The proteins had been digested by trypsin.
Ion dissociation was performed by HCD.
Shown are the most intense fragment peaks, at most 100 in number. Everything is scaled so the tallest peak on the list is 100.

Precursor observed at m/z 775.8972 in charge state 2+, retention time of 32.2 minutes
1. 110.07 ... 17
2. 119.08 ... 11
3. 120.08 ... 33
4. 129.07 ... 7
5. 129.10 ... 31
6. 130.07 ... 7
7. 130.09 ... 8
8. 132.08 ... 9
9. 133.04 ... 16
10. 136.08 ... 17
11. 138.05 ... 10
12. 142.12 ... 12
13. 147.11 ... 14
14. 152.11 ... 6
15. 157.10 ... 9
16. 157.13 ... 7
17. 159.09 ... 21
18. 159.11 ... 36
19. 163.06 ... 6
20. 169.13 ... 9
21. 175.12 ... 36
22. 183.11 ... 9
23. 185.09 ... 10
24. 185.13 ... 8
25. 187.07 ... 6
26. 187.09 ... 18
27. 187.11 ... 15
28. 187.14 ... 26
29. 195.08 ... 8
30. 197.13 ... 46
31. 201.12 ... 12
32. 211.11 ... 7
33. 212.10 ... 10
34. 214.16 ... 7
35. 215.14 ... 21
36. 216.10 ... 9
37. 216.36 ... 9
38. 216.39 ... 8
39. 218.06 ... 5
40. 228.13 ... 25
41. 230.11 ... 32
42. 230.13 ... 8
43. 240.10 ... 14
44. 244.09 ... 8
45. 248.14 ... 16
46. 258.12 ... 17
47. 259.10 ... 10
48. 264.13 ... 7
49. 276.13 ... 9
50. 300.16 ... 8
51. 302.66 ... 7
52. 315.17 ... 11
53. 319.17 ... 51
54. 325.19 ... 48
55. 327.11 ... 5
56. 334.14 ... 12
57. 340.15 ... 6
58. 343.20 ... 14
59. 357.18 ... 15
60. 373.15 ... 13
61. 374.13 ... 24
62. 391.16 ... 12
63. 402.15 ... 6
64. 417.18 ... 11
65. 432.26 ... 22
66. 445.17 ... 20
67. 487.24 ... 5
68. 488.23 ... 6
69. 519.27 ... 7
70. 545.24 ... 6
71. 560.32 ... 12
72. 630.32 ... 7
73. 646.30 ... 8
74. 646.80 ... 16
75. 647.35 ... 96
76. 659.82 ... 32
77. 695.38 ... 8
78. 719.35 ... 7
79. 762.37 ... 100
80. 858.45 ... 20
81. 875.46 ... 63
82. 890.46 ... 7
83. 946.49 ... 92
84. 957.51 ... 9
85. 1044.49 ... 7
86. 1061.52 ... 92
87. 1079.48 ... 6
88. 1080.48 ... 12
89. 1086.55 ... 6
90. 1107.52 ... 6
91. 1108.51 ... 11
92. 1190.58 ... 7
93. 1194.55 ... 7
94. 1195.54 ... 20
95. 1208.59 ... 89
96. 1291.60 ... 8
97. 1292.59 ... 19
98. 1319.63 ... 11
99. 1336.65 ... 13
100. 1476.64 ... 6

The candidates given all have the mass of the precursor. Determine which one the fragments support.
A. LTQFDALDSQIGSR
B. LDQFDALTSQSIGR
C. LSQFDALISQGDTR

A
The counts of b and y ions that match are 13 for A, 7 for B and 3 for C.

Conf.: 0.99
Fragment matches:
120.08,immonium F
157.13,internal AL-CO
175.12,y1
185.13,internal AL
187.07,internal DA
187.14,a2
197.13,b2-H2O
215.14,b2
216.10,internal SQ
248.14,internal QF-CO
276.13,internal QF
300.16,internal DAL
319.17,y3
325.19,b3-H2O
334.14,internal FDA
343.20,b3
391.16,internal QFD
432.26,y4
630.32,y6-NH3
647.35,y6
659.82,y12-H2O++
719.35,y13++
762.37,y7
875.46,y8
946.49,y9
1044.49,y10-NH3
1061.52,y10
1190.58,y11-H2O
1208.59,y11
1319.63,y12-NH3
1336.65,y12